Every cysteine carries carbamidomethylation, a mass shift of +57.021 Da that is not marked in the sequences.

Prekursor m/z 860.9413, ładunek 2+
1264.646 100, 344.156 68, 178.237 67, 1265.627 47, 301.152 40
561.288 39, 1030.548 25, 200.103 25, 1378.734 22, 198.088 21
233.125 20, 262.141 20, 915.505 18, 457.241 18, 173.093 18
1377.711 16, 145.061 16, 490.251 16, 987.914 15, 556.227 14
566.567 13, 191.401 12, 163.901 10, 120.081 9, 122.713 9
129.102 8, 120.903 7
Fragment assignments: 262.141 = y2+ +DK; 490.251 = y4+ +EV; 561.288 = y5+ +A; 915.505 = y8+ +QLL; 1030.548 = y9+ +D; 1264.646 = y11+ +SF; 1377.711 = y12+ +I; 145.061 = b1+ +[Carbamyl]-T; 344.156 = b3+ +AQ; 457.241 = b4+ +I; 129.102 = y1-H2O+; 198.088 = b2-H2O+; 200.103 = internal AQ; 120.081 = imm. F
Rank 1: [Carbamyl]-TAQISFDQLLAEVDK
Estimated probability: 85%
Competing matches: anything else 15%
Modified residues: carbamylation on the N-terminus
Precursor error: +0.1 ppm
Share of listed intensity explained: 58%
Cleavages seen: 8 of 14
Source protein: Probable arginine--tRNA ligase, cytoplasmic (LOC113497820, A0A7E5VYG1)
Position in protein: 571-585
Protein's organism: Trichoplusia ni

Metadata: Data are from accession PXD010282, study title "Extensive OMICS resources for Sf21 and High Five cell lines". The study's record names Spodoptera frugiperda and Trichoplusia ni. Sample conditions: strain: High Five; material: cells; extract: tryptic peptides, high pH reversed-phase prefractionated; method: MaxQuant Andromeda peak list, HCD FTMS. Proteins were subjected to digestion with trypsin. Multiply charged fragments may be listed at their singly charged m/z, since the data were charge-deconvoluted.